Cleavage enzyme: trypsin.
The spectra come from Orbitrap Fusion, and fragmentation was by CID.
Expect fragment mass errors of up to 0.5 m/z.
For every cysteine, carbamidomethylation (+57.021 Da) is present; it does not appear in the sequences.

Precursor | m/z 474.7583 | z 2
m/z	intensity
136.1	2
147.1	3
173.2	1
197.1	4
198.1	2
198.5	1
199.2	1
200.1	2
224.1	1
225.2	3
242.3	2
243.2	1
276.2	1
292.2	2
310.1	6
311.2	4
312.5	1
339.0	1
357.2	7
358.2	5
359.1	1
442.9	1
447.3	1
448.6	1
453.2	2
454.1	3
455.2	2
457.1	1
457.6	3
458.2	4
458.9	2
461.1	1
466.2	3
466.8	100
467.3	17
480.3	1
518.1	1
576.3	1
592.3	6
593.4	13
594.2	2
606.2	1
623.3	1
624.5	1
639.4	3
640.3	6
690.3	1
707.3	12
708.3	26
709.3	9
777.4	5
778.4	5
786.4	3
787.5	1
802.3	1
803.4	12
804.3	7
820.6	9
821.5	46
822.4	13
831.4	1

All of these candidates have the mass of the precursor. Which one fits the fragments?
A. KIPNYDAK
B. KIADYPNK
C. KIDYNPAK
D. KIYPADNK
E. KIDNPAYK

Result: E, KIDNPAYK. Matches among the b and y ions: 7 for A, 6 for B, 7 for C, 7 for D and 9 for E.

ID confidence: 99%
Peak assignments: 707.3: y_6+ | 803.4: y_7-NH3+ | 820.6: y_7+ | 357.2: b_3+ | 804.3: y_7-NH3+ iso1 | 310.1: y_2+ | 592.3: y_5+ | 147.1: y_1+ | 639.4: b_6+ | 225.2: b_2-NH3+ | 292.2: y_2-H2O+